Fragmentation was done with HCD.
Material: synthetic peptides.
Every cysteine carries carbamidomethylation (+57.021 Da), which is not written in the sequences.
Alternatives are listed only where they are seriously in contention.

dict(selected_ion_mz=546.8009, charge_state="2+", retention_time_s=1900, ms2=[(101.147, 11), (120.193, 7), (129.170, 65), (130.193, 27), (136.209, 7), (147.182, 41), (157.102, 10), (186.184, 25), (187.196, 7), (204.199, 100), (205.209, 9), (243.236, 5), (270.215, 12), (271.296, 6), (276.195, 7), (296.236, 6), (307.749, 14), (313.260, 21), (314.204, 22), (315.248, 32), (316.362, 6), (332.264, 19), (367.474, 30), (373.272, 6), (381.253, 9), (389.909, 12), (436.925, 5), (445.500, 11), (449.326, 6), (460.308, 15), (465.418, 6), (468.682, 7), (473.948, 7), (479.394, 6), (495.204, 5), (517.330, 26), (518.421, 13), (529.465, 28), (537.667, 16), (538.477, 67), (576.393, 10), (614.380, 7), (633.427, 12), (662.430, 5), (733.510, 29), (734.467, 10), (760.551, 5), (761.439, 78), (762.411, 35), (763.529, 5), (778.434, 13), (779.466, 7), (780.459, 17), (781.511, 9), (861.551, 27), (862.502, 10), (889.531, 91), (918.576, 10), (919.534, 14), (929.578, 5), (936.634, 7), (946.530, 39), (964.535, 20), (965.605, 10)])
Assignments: none made
Best candidate: GVRFGPFQGK 60%